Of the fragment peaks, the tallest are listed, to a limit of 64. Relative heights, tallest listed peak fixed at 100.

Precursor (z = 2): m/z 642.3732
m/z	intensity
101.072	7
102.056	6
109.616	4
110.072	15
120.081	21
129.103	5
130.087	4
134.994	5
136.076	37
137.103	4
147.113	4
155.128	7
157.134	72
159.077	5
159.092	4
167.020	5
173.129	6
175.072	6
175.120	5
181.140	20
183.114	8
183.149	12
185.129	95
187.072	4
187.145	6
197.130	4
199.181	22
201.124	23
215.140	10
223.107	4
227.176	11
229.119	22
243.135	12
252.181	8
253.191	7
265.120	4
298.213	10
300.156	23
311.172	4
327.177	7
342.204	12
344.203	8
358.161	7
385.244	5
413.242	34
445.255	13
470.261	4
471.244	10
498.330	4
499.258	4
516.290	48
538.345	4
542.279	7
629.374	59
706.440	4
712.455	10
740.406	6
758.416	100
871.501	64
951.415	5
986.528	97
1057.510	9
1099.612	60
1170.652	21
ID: LALDIEIATYR(+6.02)
Confidence: 0.85
Next best: LALDLEIATYR(+6.02) - 0.10
Leucine and isoleucine cannot be told apart here.
Mass error: +7.0 ppm
Share of listed intensity explained: 78%
Order taken from the database: none
Marked peaks for the leading candidate: [(181.140, "y1+"), (344.203, "y2+"), (445.255, "y3+"), (516.290, "y4+"), (629.374, "y5+"), (758.416, "y6+"), (871.501, "y7+"), (986.528, "y8+"), (1099.612, "y9+"), (1170.652, "y10+"), (185.129, "b2+"), (298.213, "b3+"), (413.242, "b4+"), (327.177, "y2-NH3+"), (499.258, "y4-NH3+"), (740.406, "y6-H2O+"), (157.134, "a2+"), (385.244, "a4+"), (201.124, "int LD-CO"), (215.140, "int IE-CO"), (229.119, "int LD"), (243.135, "int IE"), (265.120, "int TY"), (300.156, "int ALD"), (342.204, "int LDI"), (358.161, "int DIE"), (471.244, "int LDIE"), (102.056, "E immonium"), (136.076, "Y immonium")]

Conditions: Taxon: Homo sapiens. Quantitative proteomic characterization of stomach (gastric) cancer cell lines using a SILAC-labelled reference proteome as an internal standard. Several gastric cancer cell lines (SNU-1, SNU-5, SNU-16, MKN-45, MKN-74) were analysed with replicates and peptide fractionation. The sample: strain: SNU-16; material: cells; health: stomach cancer; fraction: fraction 6. Digestion: trypsin. Instrument: Q Exactive; fragmentation: HCD.